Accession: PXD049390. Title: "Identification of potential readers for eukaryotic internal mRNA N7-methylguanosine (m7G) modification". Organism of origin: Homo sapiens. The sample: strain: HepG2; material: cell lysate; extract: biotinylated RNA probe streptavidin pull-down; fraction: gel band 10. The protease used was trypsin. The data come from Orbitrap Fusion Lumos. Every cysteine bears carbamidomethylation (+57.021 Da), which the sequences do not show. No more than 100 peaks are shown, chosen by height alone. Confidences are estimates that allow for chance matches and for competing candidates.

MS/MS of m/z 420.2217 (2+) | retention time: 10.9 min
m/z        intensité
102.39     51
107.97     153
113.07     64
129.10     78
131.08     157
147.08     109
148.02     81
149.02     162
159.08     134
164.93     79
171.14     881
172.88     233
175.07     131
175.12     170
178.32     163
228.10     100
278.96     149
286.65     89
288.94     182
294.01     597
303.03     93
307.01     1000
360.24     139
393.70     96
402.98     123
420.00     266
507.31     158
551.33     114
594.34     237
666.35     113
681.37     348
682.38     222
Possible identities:
- GTSSFGKR, 99%
Modified residues: none; Formula: C35H58N12O12; Explained intensity: 25%; Cleavages seen: 5 of 7; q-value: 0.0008; Source protein: Large ribosomal subunit protein eL37 (RPL37, P61927); Residues: 4-11; Organism: Homo sapiens; Precursor neutral mass: 838.429 Da
Labelled peaks: 681.37 is y6, 594.34 is y5, 682.38 is y6 isotope, 175.12 is y1, 507.31 is y4, 131.08 is a2, 360.24 is y3, 159.08 is b2, 228.10 is b3-H2O